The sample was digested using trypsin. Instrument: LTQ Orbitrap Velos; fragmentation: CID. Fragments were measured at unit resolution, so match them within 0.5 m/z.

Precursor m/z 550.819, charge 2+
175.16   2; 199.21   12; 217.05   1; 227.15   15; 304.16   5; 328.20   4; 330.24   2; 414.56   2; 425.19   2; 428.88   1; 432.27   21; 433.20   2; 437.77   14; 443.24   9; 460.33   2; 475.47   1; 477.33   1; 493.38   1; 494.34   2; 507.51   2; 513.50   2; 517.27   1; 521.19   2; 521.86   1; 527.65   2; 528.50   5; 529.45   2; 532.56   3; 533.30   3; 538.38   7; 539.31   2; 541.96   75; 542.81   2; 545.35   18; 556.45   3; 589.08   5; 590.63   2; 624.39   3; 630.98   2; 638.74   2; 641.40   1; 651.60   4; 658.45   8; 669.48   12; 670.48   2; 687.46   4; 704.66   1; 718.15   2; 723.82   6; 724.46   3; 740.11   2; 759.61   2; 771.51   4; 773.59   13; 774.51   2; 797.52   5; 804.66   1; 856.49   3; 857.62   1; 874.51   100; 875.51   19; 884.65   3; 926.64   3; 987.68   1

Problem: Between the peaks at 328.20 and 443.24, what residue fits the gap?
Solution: The peaks are 115.04 apart, matching aspartate (D) with residue mass 115.03.

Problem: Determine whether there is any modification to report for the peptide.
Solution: The answer is no.

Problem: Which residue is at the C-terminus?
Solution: Residue: arginine (R).

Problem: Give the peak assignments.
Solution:
199.21	a2
227.15	b2
304.16	y2
328.20	b3
425.19	b4-H2O
432.27	y3
433.20	y3 13C
437.77	y7++
443.24	b4
538.38	b5-H2O
539.31	b5-H2O 13C
541.96	precursor-H2O++
545.35	y4
556.45	b5
651.60	b6-H2O
658.45	y5
669.48	b6
670.48	b6 13C
773.59	y6
774.51	y6 13C
797.52	b7
856.49	y7-H2O
857.62	y7-H2O 13C
874.51	y7
875.51	y7 13C
926.64	b8

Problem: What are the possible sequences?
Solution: LITDLIQER (99%)

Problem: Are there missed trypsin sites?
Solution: Missed sites: 0.